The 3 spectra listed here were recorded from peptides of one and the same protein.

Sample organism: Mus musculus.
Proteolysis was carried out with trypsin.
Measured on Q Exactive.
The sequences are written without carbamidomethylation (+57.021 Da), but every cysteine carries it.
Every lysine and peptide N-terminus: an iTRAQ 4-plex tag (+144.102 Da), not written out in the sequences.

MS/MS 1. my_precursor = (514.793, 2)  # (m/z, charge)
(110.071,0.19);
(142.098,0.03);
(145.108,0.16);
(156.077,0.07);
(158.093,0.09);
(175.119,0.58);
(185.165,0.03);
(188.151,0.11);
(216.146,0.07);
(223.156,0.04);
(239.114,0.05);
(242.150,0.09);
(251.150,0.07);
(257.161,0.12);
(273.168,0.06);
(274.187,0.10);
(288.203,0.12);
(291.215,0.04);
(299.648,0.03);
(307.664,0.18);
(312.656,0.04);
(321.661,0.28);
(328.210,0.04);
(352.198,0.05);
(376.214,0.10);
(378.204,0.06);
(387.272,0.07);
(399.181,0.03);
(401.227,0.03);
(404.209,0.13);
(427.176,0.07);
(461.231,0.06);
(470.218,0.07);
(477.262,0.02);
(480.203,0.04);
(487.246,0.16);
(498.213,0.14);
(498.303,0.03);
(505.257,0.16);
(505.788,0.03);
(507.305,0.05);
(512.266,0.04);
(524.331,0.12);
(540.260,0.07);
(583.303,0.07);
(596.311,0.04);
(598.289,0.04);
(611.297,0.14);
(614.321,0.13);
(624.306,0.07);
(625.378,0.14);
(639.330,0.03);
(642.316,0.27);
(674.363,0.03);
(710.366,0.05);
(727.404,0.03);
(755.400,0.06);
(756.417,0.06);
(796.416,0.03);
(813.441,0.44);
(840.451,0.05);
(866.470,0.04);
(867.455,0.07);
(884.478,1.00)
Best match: AGMTHIVR
How sure: secure
Peak assignments: 110.071 is imm(H), 145.108 is cleaved tag, 158.093 is y1-NH3, 175.119 is y1, 188.151 is a1, 216.146 is b1, 223.156 is internal-HI-CO, 239.114 is internal-TH, 251.150 is internal-HI, 257.161 is y2-NH3, 273.168 is b2, 274.187 is y2, 312.656 is b5-H2O 2+, 321.661 is b5 2+, 352.198 is internal-THI, 376.214 is a3, 378.204 is b6 2+, 387.272 is y3, 404.209 is b3, 427.176 is internal-GMTH, 477.262 is a4, 487.246 is b4-H2O, 505.257 is b4, 505.788 is parent-H2O 2+, 507.305 is y4-NH3, 524.331 is y4, 614.321 is a5, 624.306 is b5-H2O, 625.378 is y5, 642.316 is b5, 727.404 is a6, 755.400 is b6, 756.417 is y6, 796.416 is y7-NH3, 813.441 is y7

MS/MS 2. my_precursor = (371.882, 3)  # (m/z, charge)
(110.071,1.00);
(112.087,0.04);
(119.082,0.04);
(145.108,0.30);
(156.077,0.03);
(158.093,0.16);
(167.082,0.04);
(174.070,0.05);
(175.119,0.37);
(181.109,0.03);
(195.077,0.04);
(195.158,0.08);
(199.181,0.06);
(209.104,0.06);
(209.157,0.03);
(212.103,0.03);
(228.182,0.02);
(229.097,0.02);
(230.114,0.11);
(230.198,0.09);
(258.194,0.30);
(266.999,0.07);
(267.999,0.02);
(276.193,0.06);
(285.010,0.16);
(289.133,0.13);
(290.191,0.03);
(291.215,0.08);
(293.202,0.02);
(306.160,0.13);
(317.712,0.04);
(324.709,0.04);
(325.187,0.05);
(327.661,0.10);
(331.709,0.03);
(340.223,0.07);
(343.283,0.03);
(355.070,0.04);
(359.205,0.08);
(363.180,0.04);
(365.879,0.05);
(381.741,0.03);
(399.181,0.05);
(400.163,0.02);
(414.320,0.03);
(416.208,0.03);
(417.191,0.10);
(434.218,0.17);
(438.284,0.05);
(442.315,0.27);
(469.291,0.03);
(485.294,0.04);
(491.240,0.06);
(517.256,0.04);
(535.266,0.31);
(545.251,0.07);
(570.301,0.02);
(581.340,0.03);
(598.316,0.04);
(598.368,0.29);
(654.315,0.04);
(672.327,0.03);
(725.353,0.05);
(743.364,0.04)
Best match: IIAHTQMR
How sure: secure
Peak assignments: 110.071 is imm(H), 112.087 is imm(R-NH3), 145.108 is cleaved tag, 158.093 is y1-NH3, 175.119 is y1, 181.109 is internal-AH-CO, 209.104 is internal-AH, 212.103 is internal-TQ-H2O, 230.114 is internal-TQ, 230.198 is a1, 258.194 is b1, 289.133 is y2-NH3, 290.191 is b4 2+, 306.160 is y2, 327.661 is y5-H2O 2+, 331.709 is b5-H2O 2+, 343.283 is a2, 363.180 is y6-H2O 2+, 365.879 is parent-H2O 3+, 414.320 is a3, 416.208 is y3-H2O, 417.191 is y3-NH3, 434.218 is y3, 442.315 is b3, 517.256 is y4-H2O, 535.266 is y4, 654.315 is y5-H2O, 672.327 is y5, 725.353 is y6-H2O, 743.364 is y6

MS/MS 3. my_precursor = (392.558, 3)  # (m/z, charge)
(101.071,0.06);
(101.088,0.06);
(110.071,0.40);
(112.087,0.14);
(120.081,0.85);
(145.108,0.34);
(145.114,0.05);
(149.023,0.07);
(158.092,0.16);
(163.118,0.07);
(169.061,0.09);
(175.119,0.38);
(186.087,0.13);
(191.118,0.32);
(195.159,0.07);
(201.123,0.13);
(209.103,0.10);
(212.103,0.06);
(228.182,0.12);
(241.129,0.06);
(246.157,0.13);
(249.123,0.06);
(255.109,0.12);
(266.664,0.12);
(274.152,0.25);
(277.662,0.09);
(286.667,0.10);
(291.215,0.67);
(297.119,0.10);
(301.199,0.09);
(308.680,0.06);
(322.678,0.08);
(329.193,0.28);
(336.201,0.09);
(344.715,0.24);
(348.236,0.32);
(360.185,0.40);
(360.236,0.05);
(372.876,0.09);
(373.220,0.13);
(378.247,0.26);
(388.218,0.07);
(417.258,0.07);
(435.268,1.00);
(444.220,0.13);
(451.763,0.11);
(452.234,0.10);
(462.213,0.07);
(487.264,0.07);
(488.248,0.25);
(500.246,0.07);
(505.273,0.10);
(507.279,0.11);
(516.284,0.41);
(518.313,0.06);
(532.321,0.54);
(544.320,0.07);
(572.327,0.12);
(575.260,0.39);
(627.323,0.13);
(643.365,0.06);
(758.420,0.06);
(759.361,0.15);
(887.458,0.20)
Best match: EVDRPGSK
How sure: secure
Peak assignments: 112.087 is imm(R-NH3), 145.108 is cleaved tag, 246.157 is a1, 266.664 is y4 2+, 274.152 is b1, 291.215 is y1, 322.678 is b4 2+, 336.201 is y5-NH3 2+, 344.715 is y5 2+, 360.236 is y2-H2O, 373.220 is b2, 378.247 is y2, 417.258 is y3-H2O, 435.268 is y3, 451.763 is y7 2+, 488.248 is b3, 532.321 is y4, 627.323 is b4-NH3

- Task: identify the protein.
  Large ribosomal subunit protein uL3 (Rpl3, P27659).

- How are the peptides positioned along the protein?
  AGMTHIVR (51-58), EVDRPGSK (59-66), IIAHTQMR (162-169).

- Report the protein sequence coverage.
  Coverage 6% (24/403 residues).